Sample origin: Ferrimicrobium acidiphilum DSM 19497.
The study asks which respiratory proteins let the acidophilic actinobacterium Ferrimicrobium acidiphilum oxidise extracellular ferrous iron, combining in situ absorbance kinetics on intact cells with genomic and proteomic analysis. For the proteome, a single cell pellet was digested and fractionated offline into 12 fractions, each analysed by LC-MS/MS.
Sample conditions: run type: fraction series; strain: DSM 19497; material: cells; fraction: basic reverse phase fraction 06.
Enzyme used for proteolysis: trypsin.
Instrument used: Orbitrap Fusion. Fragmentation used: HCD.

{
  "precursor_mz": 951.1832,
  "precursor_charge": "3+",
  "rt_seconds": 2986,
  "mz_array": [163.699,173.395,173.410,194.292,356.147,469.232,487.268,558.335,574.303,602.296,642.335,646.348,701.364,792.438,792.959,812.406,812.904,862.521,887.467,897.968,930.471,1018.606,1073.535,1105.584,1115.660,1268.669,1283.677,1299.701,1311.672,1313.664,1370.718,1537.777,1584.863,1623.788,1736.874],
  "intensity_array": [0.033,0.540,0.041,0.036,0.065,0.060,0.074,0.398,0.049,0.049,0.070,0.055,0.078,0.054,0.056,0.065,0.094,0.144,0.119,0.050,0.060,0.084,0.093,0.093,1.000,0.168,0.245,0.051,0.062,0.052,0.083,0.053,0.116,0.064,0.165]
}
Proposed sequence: AKEGIFLAFQYPEEIPGVSVIQFLR
Conf.: probable
PTMs: none; Molecular formula: C136H207N31O36; Theoretical neutral mass: 2850.5320 Da; Precursor mass error: -1.5 ppm; Bond coverage: 7 of 24; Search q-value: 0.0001; Protein: Vegetative protein 296 (sufC1, A0A0D8FYZ6); Taxon: Ferrimicrobium acidiphilum; Precursor neutral mass: 2850.528 Da
Annotated peaks: 1115.660 y10, 558.335 y10++, 1268.669 b11, 1736.874 b15, 862.521 y7, 812.904 b14++ 13C, 1105.584 b10, 1018.606 y9, 356.147 int. PEE, 812.406 b14++, 1623.788 b14, 469.232 int. PEEI, 646.348 b6, 792.438 y14++